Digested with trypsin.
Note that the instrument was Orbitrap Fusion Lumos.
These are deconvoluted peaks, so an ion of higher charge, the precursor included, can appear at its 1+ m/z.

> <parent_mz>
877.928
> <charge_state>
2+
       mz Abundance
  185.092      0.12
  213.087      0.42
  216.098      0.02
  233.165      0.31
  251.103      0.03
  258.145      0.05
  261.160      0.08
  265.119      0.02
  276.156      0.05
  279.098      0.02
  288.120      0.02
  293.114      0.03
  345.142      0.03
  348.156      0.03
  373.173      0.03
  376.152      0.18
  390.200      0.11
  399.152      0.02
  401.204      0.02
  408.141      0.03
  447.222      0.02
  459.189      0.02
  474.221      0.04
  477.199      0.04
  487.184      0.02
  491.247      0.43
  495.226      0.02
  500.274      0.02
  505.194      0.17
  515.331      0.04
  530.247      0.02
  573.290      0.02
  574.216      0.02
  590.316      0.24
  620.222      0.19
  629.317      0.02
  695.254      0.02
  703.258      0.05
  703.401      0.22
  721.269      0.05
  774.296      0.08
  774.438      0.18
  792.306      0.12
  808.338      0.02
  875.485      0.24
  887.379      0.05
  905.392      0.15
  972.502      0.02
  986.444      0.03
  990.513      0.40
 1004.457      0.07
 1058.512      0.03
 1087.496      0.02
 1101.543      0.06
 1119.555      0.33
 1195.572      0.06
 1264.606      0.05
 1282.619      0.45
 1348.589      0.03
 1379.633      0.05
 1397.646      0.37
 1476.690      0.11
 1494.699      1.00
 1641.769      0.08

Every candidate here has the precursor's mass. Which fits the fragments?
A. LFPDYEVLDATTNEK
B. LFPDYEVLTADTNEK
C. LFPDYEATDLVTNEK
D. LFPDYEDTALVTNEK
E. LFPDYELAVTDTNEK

D, namely LFPDYEDTALVTNEK.

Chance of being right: 99%
Peak labels: 185.092: int PD-28, 213.087: int PD, 216.098: int TN, 233.165: a2, 251.103: int DY-28, 258.145: y2-18, 261.160: b2, 265.119: int YE-28, 276.156: y2, 279.098: int DY, 288.120: int DTA, 293.114: int YE, 345.142: int TNE, 373.173: y3-17, 376.152: int PDY, 390.200: y3, 401.204: int DTAL, 408.141: int DYE, 474.221: y4-17, 491.247: y4, 505.194: int PDYE, 573.290: y5-17, 590.316: y5, 620.222: int PDYED, 703.401: y6, 721.269: int PDYEDT, 774.438: y7, 875.485: y8, 972.502: y9-18, 990.513: y9, 1101.543: y10-18, 1119.555: y10, 1264.606: b11, 1282.619: y11, 1379.633: y12-18, 1397.646: y12, 1476.690: y13-18, 1494.699: y13, 1641.769: y14